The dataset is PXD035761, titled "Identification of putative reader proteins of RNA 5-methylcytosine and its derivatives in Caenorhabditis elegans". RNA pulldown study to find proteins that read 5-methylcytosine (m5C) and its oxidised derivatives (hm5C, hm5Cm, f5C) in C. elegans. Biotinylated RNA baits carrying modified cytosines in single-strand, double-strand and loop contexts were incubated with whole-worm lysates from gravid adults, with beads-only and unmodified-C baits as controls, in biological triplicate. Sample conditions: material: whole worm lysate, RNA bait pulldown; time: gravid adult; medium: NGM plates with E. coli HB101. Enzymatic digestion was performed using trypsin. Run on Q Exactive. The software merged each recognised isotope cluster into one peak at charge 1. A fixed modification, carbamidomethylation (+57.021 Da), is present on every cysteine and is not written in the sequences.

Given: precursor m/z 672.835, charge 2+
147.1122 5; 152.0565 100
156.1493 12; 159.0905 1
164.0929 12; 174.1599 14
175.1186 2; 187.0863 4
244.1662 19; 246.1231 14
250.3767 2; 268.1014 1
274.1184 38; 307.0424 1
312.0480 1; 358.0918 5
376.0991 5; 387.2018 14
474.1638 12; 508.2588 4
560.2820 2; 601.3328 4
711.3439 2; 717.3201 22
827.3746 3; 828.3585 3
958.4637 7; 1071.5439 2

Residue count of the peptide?
Length: 11 residues.

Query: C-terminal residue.
K (lysine).

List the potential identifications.
SWLLQPTCDPK (confidence 0.99)

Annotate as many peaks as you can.
y1 147.1122
W immonium 159.0905
y2 244.1662
a2 246.1231
b2 274.1184
b3 387.2018
internal-PTCD 474.1638
y6 717.3201
y7-H2O 827.3746
y7-NH3 828.3585
y8 958.4637
y9 1071.5439

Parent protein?
DNA mismatch repair protein (msh-6, Q9N3T8), residues 613 to 623.

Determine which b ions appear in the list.
b2 and b3.

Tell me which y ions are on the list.
y1, y2, y6, y8 and y9.

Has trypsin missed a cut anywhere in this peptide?
No missed sites.